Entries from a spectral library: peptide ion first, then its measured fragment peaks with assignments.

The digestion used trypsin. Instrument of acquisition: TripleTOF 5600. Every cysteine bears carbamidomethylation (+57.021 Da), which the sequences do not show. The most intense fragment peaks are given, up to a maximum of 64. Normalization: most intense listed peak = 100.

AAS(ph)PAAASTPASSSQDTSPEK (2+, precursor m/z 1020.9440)
moz = 238.118 | ab = 1
moz = 309.154 | ab = 1 | ann = b4-H3PO4
moz = 363.165 | ab = 1
moz = 373.209 | ab = 3 | ann = y3
moz = 380.192 | ab = 4 | ann = b5-H3PO4
moz = 434.202 | ab = 1
moz = 451.228 | ab = 7 | ann = b6-H3PO4
moz = 460.240 | ab = 2 | ann = y4
moz = 478.170 | ab = 2 | ann = b5
moz = 522.269 | ab = 7 | ann = b7-H3PO4
moz = 549.209 | ab = 2 | ann = b6
moz = 561.289 | ab = 2 | ann = y5
moz = 609.296 | ab = 3 | ann = b8-H3PO4
moz = 620.236 | ab = 2 | ann = b7
moz = 676.315 | ab = 1 | ann = y6
moz = 692.337 | ab = 2
moz = 707.277 | ab = 1 | ann = b8
moz = 710.345 | ab = 4 | ann = b9-H3PO4
moz = 772.300 | ab = 2
moz = 790.310 | ab = 2 | ann = b9-H2O
moz = 808.326 | ab = 2 | ann = b9
moz = 978.431 | ab = 2 | ann = y9
moz = 1065.467 | ab = 3 | ann = y10
moz = 1215.526 | ab = 1
moz = 1233.556 | ab = 21 | ann = y12
moz = 1313.515 | ab = 2
moz = 1334.598 | ab = 5 | ann = y13
moz = 1385.606 | ab = 2
moz = 1421.635 | ab = 11 | ann = y14
moz = 1474.662 | ab = 1 | ann = y15-H2O
moz = 1492.669 | ab = 8 | ann = y15
moz = 1563.722 | ab = 3 | ann = y16
moz = 1731.806 | ab = 3 | ann = y18
moz = 1781.807 | ab = 2
moz = 1800.828 | ab = 2 | ann = y19-H3PO4
moz = 1942.893 | ab = 4
moz = 2004.855 | ab = 2
moz = 2022.860 | ab = 3
moz = 2040.876 | ab = 100 | ann = p
Match probability: 99%

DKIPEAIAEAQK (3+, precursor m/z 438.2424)
moz = 101.071 | ab = 6 | ann = Imm-Q
moz = 102.055 | ab = 13 | ann = Imm-E
moz = 129.102 | ab = 29 | ann = y1-H2O
moz = 130.087 | ab = 7 | ann = y1-NH3
moz = 147.113 | ab = 8 | ann = y1
moz = 155.080 | ab = 8
moz = 157.133 | ab = 8 | ann = internal-AI-CO
moz = 173.091 | ab = 15 | ann = internal-EA-CO
moz = 183.076 | ab = 7 | ann = internal-EA-H2O
moz = 185.128 | ab = 6 | ann = internal-AI
moz = 199.107 | ab = 11
moz = 200.103 | ab = 7 | ann = internal-AQ
moz = 201.085 | ab = 22 | ann = internal-EA
moz = 209.091 | ab = 12
moz = 224.175 | ab = 4
moz = 226.118 | ab = 14 | ann = b2-H2O
moz = 227.102 | ab = 30 | ann = b2-NH3
moz = 239.150 | ab = 7
moz = 240.134 | ab = 10
moz = 241.122 | ab = 3
moz = 244.129 | ab = 15 | ann = b2
moz = 244.168 | ab = 4
moz = 253.118 | ab = 4
moz = 257.159 | ab = 14 | ann = y2-H2O
moz = 258.144 | ab = 27 | ann = y2-NH3
moz = 270.180 | ab = 5
moz = 272.122 | ab = 10 | ann = internal-AEA
moz = 275.170 | ab = 9 | ann = y2
moz = 280.129 | ab = 4 | ann = internal-PEA-H2O
moz = 289.150 | ab = 6
moz = 298.139 | ab = 28 | ann = internal-PEA
moz = 311.129 | ab = 4
moz = 311.172 | ab = 9
moz = 315.168 | ab = 6
moz = 322.174 | ab = 6
moz = 329.182 | ab = 3 | ann = y3-NH3
moz = 339.203 | ab = 15 | ann = b3-H2O
moz = 340.186 | ab = 9 | ann = b3-NH3
moz = 346.207 | ab = 30 | ann = y3
moz = 357.212 | ab = 29 | ann = b3
moz = 383.229 | ab = 9
moz = 400.180 | ab = 4 | ann = internal-AEAQ
moz = 410.239 | ab = 4
moz = 411.227 | ab = 7 | ann = b8-NH3^2
moz = 428.251 | ab = 10
moz = 440.217 | ab = 4
moz = 444.241 | ab = 4
moz = 454.245 | ab = 12
moz = 457.241 | ab = 8 | ann = y4-H2O
moz = 475.251 | ab = 26 | ann = y4
moz = 496.268 | ab = 4
moz = 524.237 | ab = 7
moz = 529.260 | ab = 5 | ann = y5-NH3
moz = 539.313 | ab = 8
moz = 541.262 | ab = 13
moz = 546.287 | ab = 100 | ann = y5
moz = 567.313 | ab = 10
moz = 583.307 | ab = 21 | ann = b5
moz = 626.351 | ab = 9 | ann = a6
moz = 636.333 | ab = 14 | ann = b6-H2O
moz = 654.345 | ab = 65 | ann = b6
moz = 659.369 | ab = 19 | ann = y6
moz = 730.409 | ab = 13 | ann = y7
moz = 767.428 | ab = 7 | ann = b7
Match probability: 99%

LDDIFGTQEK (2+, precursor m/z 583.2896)
moz = 110.075 | ab = 2
moz = 120.086 | ab = 2
moz = 129.103 | ab = 3 | ann = y1-H2O
moz = 130.052 | ab = 2
moz = 130.089 | ab = 2 | ann = y1-NH3
moz = 136.076 | ab = 3
moz = 138.092 | ab = 3
moz = 195.101 | ab = 2
moz = 201.124 | ab = 5 | ann = a2
moz = 209.053 | ab = 4
moz = 217.087 | ab = 2
moz = 225.148 | ab = 3
moz = 229.122 | ab = 9 | ann = b2
moz = 231.056 | ab = 3
moz = 258.109 | ab = 4
moz = 269.127 | ab = 3
moz = 276.159 | ab = 4 | ann = y2
moz = 288.136 | ab = 3
moz = 299.177 | ab = 6
moz = 300.188 | ab = 10
moz = 344.147 | ab = 26 | ann = b3
moz = 355.105 | ab = 5
moz = 367.048 | ab = 4
moz = 387.184 | ab = 6 | ann = y3-NH3
moz = 404.204 | ab = 3
moz = 413.142 | ab = 9
moz = 416.192 | ab = 6
moz = 429.234 | ab = 7 | ann = a4
moz = 431.150 | ab = 4
moz = 457.230 | ab = 4 | ann = b4
moz = 485.256 | ab = 100
moz = 489.204 | ab = 13
moz = 536.244 | ab = 3
moz = 544.274 | ab = 3 | ann = y5-H2O
moz = 548.244 | ab = 3
moz = 562.280 | ab = 17 | ann = y5
moz = 565.184 | ab = 6
moz = 565.253 | ab = 9
moz = 604.298 | ab = 5 | ann = b5
moz = 661.315 | ab = 2 | ann = b6
moz = 691.324 | ab = 2
moz = 691.372 | ab = 3
moz = 709.347 | ab = 40 | ann = y6
moz = 788.348 | ab = 1
moz = 798.338 | ab = 1
moz = 804.443 | ab = 2
moz = 806.336 | ab = 1
moz = 822.439 | ab = 8 | ann = y7
moz = 833.391 | ab = 1
moz = 834.483 | ab = 1
moz = 901.411 | ab = 1
moz = 913.346 | ab = 1
moz = 934.465 | ab = 1
moz = 937.465 | ab = 15 | ann = y8
moz = 938.449 | ab = 3
moz = 1034.476 | ab = 2 | ann = y9-H2O
moz = 1052.484 | ab = 9 | ann = y9
moz = 1062.474 | ab = 1
Match probability: 99%

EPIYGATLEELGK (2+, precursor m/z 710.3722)
moz = 136.080 | ab = 22
moz = 183.151 | ab = 6
moz = 195.079 | ab = 9
moz = 201.125 | ab = 8
moz = 204.135 | ab = 17 | ann = y2
moz = 209.097 | ab = 11
moz = 227.092 | ab = 8
moz = 249.107 | ab = 16
moz = 249.169 | ab = 14
moz = 259.097 | ab = 8
moz = 289.116 | ab = 10
moz = 294.185 | ab = 14
moz = 304.097 | ab = 10
moz = 317.212 | ab = 10 | ann = y3
moz = 371.203 | ab = 9
moz = 373.208 | ab = 38
moz = 419.198 | ab = 9
moz = 428.260 | ab = 10
moz = 446.263 | ab = 21 | ann = y4
moz = 452.217 | ab = 10
moz = 457.246 | ab = 16
moz = 465.133 | ab = 10
moz = 474.264 | ab = 10
moz = 482.166 | ab = 14
moz = 516.247 | ab = 12
moz = 540.228 | ab = 28
moz = 540.780 | ab = 13 | ann = y10^2
moz = 541.271 | ab = 11
moz = 542.263 | ab = 23 | ann = b5-H2O
moz = 558.224 | ab = 15
moz = 575.297 | ab = 37 | ann = y5
moz = 613.295 | ab = 13 | ann = b6-H2O
moz = 675.295 | ab = 11
moz = 688.386 | ab = 25 | ann = y6
moz = 692.318 | ab = 84
moz = 696.349 | ab = 19
moz = 701.362 | ab = 24 | ann = p-H2O^2
moz = 753.406 | ab = 10
moz = 780.341 | ab = 13
moz = 789.445 | ab = 33 | ann = y7
moz = 809.390 | ab = 14
moz = 817.422 | ab = 10
moz = 859.396 | ab = 13
moz = 860.471 | ab = 22 | ann = y8
moz = 874.445 | ab = 46
moz = 875.481 | ab = 13
moz = 899.454 | ab = 8
moz = 917.496 | ab = 100 | ann = y9
moz = 938.450 | ab = 12
moz = 955.387 | ab = 8
moz = 974.515 | ab = 8
moz = 983.512 | ab = 8
moz = 1048.334 | ab = 5
moz = 1062.491 | ab = 5
moz = 1080.557 | ab = 57 | ann = y10
moz = 1087.562 | ab = 8
moz = 1092.330 | ab = 5
moz = 1121.450 | ab = 5
moz = 1121.541 | ab = 5
moz = 1194.623 | ab = 5
moz = 1631.740 | ab = 5
moz = 1918.897 | ab = 3
Match probability: 99%